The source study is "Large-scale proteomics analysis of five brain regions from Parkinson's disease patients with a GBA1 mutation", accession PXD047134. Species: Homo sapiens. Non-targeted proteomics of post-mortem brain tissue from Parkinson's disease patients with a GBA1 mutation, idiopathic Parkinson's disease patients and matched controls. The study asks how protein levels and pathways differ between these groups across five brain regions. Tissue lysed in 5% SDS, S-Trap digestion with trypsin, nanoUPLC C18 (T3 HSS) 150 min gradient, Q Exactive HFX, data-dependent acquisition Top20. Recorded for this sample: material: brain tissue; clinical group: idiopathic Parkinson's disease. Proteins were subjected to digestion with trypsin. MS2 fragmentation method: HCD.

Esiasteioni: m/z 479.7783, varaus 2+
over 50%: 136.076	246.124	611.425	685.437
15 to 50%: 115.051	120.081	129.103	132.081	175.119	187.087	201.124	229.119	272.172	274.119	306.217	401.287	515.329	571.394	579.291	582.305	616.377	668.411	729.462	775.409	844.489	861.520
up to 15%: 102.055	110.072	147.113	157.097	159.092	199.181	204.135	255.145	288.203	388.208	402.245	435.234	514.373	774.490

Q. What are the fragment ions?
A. y1 at 175.119; y2 at 288.203; y3 at 401.287; y4 at 514.373; y5 at 571.394; y6 at 685.437; b2 at 274.119; y6-NH3 at 668.411; a2 at 246.124; Imm-W at 159.092

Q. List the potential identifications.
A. SWNGLILR
How sure: confident, 99%

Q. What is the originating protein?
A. Trafficking protein particle complex subunit 10 (TRAPPC10, P48553), residues 278 to 285.